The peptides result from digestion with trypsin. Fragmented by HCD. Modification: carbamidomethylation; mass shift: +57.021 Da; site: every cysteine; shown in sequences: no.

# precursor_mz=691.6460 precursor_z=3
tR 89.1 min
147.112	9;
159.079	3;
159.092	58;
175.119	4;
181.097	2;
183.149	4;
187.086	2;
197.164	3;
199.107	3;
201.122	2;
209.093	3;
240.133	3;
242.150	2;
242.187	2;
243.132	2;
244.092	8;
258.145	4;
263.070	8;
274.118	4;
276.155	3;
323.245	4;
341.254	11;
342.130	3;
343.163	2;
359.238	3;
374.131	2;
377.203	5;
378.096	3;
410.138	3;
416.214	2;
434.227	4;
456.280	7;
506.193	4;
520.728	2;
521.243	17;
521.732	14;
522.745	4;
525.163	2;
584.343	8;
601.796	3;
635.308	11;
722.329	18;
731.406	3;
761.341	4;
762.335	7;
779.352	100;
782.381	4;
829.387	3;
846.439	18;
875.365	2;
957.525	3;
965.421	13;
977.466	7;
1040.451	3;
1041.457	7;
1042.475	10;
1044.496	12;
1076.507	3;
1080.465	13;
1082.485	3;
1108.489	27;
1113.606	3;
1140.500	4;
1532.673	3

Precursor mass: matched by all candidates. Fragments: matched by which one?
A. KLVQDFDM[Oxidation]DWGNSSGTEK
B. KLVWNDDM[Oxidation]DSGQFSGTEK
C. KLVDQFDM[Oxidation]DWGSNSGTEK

Candidate C. Number of matched b and y ions: 14 for A, 6 for B and 16 for C.

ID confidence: firm
Peak identities: {"y8": 779.35, "immonium W": 159.09, "b9": 1108.49, "y7": 722.33, "b7": 846.44, "y9": 965.42, "y10": 1080.47, "b9-CH4SO": 1044.50, "y6": 635.31, "b3": 341.25, "y1": 147.11, "int(DM[Oxidation])": 263.07, "b5": 584.34, "int(DQ)": 244.09, "y8-NH3": 762.34, "b4": 456.28, "y3": 377.20, "y2-H2O": 258.15, "y4": 434.23, "y8-H2O": 761.34, "b3-H2O": 323.25, "b6": 731.41, "y2": 276.16, "int(FDM[Oxidation])": 410.14, "int(DM[Oxidation]D)": 378.10, "b2": 242.19, "int(FDM[Oxidation]D)": 525.16, "int(VDQ)": 343.16, "y4-H2O": 416.21}